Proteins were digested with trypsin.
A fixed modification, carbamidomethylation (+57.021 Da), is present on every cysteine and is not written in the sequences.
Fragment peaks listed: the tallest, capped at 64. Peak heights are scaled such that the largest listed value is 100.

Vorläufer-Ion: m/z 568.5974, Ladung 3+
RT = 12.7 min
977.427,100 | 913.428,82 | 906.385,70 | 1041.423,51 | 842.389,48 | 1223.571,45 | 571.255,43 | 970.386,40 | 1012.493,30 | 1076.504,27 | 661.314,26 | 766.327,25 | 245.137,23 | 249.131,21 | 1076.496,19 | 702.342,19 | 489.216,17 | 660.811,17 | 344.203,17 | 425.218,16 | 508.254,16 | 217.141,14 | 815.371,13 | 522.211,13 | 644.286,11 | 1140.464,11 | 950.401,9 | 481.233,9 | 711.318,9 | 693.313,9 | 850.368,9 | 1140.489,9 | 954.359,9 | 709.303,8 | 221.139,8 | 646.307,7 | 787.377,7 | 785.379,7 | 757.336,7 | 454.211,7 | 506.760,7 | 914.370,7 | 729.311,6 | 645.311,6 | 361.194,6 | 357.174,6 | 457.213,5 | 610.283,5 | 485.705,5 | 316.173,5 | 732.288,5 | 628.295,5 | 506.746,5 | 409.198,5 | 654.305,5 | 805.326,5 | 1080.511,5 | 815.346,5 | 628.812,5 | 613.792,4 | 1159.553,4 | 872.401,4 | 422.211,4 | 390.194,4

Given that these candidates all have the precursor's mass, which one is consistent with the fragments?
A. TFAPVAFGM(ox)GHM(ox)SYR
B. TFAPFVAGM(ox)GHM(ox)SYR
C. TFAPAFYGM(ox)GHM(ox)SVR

Candidate B. Matched b and y ions by option: 6 for A, 8 for B and 5 for C.

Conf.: secure
Fragment ions: y9-CH4SO = 977.427 | y8-CH4SO = 906.385 | y9 = 1041.423 | y8 = 970.386 | y6 = 766.327 | y10-CH4SO = 1076.496 | y3 = 425.218 | y4-CH4SO = 508.254 | y11++ = 644.286 | y10 = 1140.489 | y5 = 709.303 | y5-CH4SO = 645.311 | y8++ = 485.705